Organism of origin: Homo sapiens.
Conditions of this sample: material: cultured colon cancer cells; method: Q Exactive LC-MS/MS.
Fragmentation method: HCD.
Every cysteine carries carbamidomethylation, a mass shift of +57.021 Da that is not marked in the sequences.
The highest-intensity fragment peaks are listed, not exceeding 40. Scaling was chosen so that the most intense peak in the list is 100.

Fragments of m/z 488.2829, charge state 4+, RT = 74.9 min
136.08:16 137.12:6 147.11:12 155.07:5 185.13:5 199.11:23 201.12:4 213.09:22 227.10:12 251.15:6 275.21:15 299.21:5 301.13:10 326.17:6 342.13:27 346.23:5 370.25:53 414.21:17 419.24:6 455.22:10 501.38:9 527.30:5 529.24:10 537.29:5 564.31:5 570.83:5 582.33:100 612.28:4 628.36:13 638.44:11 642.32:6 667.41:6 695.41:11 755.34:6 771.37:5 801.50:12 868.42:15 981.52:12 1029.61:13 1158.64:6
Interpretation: KGLAPDLPEDLYHLIKK - 99%
Modified residues: none
Monoisotopic mass: 1949.0986 Da
Mass error: +2.0 ppm
Share of listed intensity explained: 86%
Cleavages seen: 11 of 16
Source protein: Small ribosomal subunit protein uS15 (RPS13, P62277)
Residues: 78-94
Observed mass: 1949.102 Da
Explained peaks: 136.08 Y immonium, 147.11 y(1), 185.13 int(LA), 199.11 int(PE-CO), 213.09 int(PD), 227.10 int(PE), 251.15 int(HL), 275.21 y(2), 299.21 b(3), 301.13 int(YH), 326.17 int(PDL), 342.13 int(PED), 370.25 b(4), 414.21 int(LYH), 419.24 y(10)+++, 455.22 int(DLPE), 501.38 y(4), 529.24 int(DLYH), 564.31 b(6)-H2O, 570.83 y(9)-H2O++, 582.33 b(6), 628.36 y(10)++, 638.44 y(5), 667.41 a(7), 695.41 b(7), 755.34 int(PEDLYH), 801.50 y(6), 1029.61 y(8), 1158.64 y(9)